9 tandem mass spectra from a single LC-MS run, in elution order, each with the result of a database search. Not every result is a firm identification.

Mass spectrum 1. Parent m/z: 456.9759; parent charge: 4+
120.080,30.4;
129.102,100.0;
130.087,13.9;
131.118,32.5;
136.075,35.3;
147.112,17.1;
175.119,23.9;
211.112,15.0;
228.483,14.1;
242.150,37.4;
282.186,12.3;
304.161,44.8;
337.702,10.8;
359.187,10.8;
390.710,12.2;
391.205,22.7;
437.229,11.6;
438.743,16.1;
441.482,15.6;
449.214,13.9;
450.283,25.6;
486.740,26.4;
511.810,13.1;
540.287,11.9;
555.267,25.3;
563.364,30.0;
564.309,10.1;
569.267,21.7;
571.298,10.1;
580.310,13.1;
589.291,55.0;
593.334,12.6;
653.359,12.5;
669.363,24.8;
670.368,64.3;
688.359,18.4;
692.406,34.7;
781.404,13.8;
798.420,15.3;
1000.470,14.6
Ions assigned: 589.291 = y5; 304.161 = y2; 175.119 = y1; 569.267 = b10^2; 688.359 = y6; 1000.470 = b9
Putative IDs:
* DRKGEEDGLHVGLDER (very likely)
Calculated monoisotopic mass: 1823.8762 Da; From protein: Zinc finger protein 536 (ZNF536, O15090); Stretches of unproven order: D1-L9, G12-D14

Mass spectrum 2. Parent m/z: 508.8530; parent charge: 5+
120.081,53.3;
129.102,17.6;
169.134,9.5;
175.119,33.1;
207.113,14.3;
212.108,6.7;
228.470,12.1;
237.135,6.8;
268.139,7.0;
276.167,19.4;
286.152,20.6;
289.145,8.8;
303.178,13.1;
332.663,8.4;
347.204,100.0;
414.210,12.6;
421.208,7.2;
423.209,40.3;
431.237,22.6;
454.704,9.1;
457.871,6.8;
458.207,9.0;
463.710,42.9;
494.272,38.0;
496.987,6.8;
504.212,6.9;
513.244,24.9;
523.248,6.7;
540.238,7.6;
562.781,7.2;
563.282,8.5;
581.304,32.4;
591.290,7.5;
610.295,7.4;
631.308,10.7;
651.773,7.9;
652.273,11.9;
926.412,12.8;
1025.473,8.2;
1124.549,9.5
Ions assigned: 347.204 = y3; 120.081 = immonium F; 463.710 = b8^2; 423.209 = b3; 494.272 = y4; 175.119 = y1; 581.304 = y5; 513.244 = b9^2; 286.152 = b2; 276.167 = y2; 926.412 = b8; 631.308 = b11^2; 1124.549 = b10; 454.704 = b8-H2O^2; 289.145 = b5^2; 563.282 = b10^2 M+1; 332.663 = b6^2; 1025.473 = b9; 562.781 = b10^2; 421.208 = b11^3; 268.139 = b2-H2O; 504.212 = int PGSFD; 237.135 = int VH; 212.108 = b3^2
Putative IDs:
* ERHPGSFDVVHVKDANGNSFATR (near certain)
Calculated monoisotopic mass: 2539.2316 Da; Stretches of unproven order: E1-R2, P4-G5, F7-D8, V12-N18

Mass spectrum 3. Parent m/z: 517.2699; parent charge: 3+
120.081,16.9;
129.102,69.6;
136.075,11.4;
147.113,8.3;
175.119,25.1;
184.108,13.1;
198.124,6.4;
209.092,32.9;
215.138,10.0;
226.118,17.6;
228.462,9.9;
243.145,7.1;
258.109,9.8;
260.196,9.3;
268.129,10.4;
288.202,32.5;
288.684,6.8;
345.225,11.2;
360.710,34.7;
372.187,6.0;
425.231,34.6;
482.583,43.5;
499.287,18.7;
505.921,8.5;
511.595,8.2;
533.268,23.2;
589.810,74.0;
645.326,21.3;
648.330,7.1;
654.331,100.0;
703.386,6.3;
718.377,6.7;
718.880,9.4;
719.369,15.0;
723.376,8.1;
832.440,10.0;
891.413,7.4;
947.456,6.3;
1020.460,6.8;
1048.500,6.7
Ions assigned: 654.331 = y10^2; 589.810 = y9^2; 360.710 = y5^2; 425.231 = y6^2; 288.202 = y2; 175.119 = y1; 533.268 = y8^2; 645.326 = y10-H2O^2; 226.118 = b2-NH3; 120.081 = immonium F; 215.138 = int LT; 718.880 = y11^2 M+1; 511.595 = precursor-NH3^3; 243.145 = b2; 718.377 = y11^2; 1048.500 = y8-NH3; 947.456 = y7-NH3; 703.386 = y5-NH3; 372.187 = b3
Putative IDs:
* NKELTDEFRELR (near certain)
Calculated monoisotopic mass: 1548.7896 Da; From protein: Acyl-CoA (8-3)-desaturase (FADS1, O60427); Stretches of unproven order: T5-D6, F8-E10

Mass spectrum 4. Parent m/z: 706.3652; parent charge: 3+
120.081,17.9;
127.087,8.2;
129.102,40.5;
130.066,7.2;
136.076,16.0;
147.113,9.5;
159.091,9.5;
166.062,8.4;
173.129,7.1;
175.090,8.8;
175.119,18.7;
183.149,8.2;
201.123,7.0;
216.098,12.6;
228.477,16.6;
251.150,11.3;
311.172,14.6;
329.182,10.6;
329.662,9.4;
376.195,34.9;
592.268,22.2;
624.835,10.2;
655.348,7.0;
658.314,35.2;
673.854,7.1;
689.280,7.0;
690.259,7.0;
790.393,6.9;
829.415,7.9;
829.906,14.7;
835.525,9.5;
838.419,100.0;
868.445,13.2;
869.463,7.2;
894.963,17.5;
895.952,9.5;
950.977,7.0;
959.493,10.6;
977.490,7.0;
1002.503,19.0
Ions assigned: 838.419 = y14^2; 1002.503 = y17^2; 175.119 = y1; 120.081 = immonium F; 894.963 = y15^2; 829.906 = y14-NH3^2; 311.172 = b3-H2O; 216.098 = int SQ; 329.182 = b3; 624.835 = y10^2; 829.415 = y14-H2O^2; 173.129 = a2; 201.123 = b2
Putative IDs:
* ISQLPSQDRHFSLATFNR (very likely)
Calculated monoisotopic mass: 2116.0814 Da; From protein: Zinc finger and SCAN domain-containing protein 30 (ZSCAN30, Q86W11); Stretches of unproven order: P5-D8, R9-N17

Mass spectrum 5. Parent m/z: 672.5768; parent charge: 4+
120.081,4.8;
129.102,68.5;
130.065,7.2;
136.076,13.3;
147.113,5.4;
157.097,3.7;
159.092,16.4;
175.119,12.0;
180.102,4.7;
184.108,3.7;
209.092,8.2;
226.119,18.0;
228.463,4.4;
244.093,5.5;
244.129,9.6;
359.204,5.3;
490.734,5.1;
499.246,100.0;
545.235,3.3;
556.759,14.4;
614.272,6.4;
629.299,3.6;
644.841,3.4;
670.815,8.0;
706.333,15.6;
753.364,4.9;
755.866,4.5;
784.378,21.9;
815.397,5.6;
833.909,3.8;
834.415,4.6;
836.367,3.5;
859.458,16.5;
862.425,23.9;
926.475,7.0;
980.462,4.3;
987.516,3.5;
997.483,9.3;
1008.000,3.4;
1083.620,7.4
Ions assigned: 862.425 = b15^2; 136.076 = immonium Y; 175.119 = y1; 753.364 = y13^2; 120.081 = immonium F; 834.415 = b14^2 M+1; 833.909 = b14^2
Putative IDs:
* AETLEFNDVYQEVKGSM[+15.9949]NDGRLR (toss-up)

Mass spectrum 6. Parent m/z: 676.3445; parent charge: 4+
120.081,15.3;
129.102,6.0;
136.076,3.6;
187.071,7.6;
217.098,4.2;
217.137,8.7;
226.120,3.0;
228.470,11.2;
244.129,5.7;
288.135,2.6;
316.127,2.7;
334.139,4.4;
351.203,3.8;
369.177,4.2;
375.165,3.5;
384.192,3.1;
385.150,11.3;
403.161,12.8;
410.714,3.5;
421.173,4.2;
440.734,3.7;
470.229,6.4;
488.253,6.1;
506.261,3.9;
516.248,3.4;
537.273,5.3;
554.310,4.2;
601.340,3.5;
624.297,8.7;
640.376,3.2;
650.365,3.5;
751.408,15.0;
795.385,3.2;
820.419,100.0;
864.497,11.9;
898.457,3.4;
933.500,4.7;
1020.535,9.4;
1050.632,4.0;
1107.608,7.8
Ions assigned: 129.102 = y1-H2O; 136.076 = immonium Y; 516.248 = y4-H2O; 795.385 = b7
Putative IDs:
* SNHDKNVIPDEVLQTLLDHYSHK (toss-up)
Further peaks fit a co-eluting peptide: EGFSIPVSADGFK [z=2] - 187.071 = b2; 334.139 = b3; 351.203 = y3; 421.173 = b4; 624.297 = y6; 820.419 = y8; 933.500 = y9; 1020.535 = y10

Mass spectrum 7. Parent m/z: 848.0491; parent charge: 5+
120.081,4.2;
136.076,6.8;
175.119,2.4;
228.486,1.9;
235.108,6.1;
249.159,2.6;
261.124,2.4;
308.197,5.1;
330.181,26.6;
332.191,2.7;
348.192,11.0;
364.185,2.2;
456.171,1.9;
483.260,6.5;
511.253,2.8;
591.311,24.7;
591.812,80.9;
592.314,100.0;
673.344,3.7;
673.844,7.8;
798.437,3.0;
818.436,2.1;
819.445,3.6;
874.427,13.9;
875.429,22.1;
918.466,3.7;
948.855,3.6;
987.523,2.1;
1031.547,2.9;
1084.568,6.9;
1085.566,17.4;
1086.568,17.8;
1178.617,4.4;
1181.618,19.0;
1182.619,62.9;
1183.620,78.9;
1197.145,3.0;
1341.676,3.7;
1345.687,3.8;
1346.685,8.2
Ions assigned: 1084.568 = y19^2; 948.855 = y26^3; 1197.145 = y21^2; 798.437 = y21^3; 175.119 = y1
Putative IDs:
* QWHSQGLLQAQDPLAGLPKPERGPQSLDKPMNMLSVLR (toss-up)

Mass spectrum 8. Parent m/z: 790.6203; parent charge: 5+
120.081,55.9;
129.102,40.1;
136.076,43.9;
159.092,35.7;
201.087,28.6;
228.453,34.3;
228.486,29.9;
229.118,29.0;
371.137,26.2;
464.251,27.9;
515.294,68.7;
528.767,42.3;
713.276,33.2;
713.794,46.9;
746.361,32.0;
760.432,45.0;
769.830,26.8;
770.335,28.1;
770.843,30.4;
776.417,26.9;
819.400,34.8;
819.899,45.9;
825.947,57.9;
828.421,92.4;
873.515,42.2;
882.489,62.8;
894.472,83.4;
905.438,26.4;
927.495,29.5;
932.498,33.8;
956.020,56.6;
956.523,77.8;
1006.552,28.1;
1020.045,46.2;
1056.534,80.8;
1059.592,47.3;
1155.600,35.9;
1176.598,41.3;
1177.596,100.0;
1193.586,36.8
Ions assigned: 828.421 = b8; 894.472 = y22^3; 1056.534 = b10; 515.294 = b5; 120.081 = immonium F; 1059.592 = y8; 760.432 = y6; 528.767 = b10^2; 873.515 = y7; 129.102 = y1-H2O; 1155.600 = b11; 159.092 = immonium W; 927.495 = b9; 464.251 = b9^2
Putative IDs:
* TRGSIPTDVEVLPTETEIHNEPFLTLWLTQVERK (very likely)
Calculated monoisotopic mass: 3948.0633 Da; From protein: Proliferation marker protein Ki-67 (MKI67, P46013); Stretches of unproven order: T1-I5, P6-D8, P13-L26, T29-K34

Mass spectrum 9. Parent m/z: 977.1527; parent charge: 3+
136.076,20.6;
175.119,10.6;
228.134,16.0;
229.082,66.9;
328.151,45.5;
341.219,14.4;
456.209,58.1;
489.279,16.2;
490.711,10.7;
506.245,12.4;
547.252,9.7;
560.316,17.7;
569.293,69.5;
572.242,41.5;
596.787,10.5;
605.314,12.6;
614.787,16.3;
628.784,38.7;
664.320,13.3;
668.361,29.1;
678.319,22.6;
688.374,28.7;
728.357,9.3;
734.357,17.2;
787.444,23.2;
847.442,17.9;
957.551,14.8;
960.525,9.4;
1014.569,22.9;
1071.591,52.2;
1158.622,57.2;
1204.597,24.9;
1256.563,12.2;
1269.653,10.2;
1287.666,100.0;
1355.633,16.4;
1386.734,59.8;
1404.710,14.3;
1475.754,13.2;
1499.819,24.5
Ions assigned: 572.242 = b9^2; 628.784 = b10^2; 1204.597 = y10; 678.319 = b11^2; 136.076 = immonium Y; 847.442 = y7; 734.357 = y6; 1355.633 = b11; 1404.710 = y12; 1475.754 = y13; 605.314 = y5; 506.245 = y4; 1256.563 = b10; 960.525 = y8
Putative IDs:
* YPEMLQEHDLVVASLDELLEVEETK (very likely)
Calculated monoisotopic mass: 2928.4314 Da; From protein: Cytoskeleton-associated protein 2-like (CKAP2L, Q8IYA6); Stretches of unproven order: Y1-D9, S14-L15, D16-E17, E22-K25

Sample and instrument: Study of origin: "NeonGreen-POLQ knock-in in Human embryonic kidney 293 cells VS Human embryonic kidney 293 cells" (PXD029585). The specimen is from Homo sapiens. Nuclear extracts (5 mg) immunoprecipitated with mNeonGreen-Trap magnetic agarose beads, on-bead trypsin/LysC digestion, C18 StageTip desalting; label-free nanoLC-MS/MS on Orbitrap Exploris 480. Protease for the digest: trypsin. Precursors were fragmented using HCD; instrument: Orbitrap Exploris 480.